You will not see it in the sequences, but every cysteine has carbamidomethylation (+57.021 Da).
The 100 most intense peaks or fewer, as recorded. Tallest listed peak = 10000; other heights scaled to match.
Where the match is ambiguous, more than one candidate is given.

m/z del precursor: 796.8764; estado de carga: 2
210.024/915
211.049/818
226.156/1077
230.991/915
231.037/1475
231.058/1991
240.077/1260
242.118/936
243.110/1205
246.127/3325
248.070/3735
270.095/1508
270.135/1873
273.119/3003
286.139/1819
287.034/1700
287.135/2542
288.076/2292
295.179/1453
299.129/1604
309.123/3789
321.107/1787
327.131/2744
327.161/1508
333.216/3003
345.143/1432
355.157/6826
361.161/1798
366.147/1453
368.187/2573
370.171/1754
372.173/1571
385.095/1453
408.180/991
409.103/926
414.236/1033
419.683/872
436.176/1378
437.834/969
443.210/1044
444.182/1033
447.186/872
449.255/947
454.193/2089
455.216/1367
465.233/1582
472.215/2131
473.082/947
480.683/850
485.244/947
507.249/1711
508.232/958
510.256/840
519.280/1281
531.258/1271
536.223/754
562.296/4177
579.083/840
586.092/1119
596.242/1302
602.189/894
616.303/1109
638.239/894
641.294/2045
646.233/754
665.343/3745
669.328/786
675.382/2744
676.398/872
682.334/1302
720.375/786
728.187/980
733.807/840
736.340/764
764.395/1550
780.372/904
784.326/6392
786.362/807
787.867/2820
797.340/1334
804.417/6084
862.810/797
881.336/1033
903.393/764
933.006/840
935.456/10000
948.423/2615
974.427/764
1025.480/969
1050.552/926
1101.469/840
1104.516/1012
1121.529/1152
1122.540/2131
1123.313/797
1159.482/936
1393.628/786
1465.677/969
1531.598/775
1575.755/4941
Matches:
1. QASGQWMELNSVSR (prob. 99%)
Modified residues: none; Chemical formula: C66H105N21O23S; Mass error: -1.9 ppm; Cleavages seen: 7 of 13; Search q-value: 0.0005; Source protein: Protein SOV1, mitochondrial (SOV1, Q04748); Protein positions: 521-534; Protein's organism: Saccharomyces cerevisiae; Observed mass: 1591.738 Da
Ions assigned: 273.119 is internal SGQ | 287.135 is b3 | 327.131 is b4-NH3 | 414.236 is internal LNSV | 472.215 is b5 | 562.296 is y5 | 616.303 is y10-H2O²⁺ | 675.382 is y6 | 787.867 is parent-H2O²⁺ | 804.417 is y7 | 935.456 is y8 | 1104.516 is y9-NH3 | 1121.529 is y9 | 1393.628 is y12

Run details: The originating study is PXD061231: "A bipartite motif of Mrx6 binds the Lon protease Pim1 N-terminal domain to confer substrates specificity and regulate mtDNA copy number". The sample was sourced from Saccharomyces cerevisiae. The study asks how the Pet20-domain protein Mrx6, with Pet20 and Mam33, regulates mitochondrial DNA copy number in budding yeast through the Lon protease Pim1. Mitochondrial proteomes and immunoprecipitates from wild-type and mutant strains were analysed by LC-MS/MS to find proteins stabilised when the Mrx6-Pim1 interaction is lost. Conditions of this sample: material: mitochondria. Cleaved with trypsin. Recorded on impact II. Note that fragments of known charge are reported as if singly charged.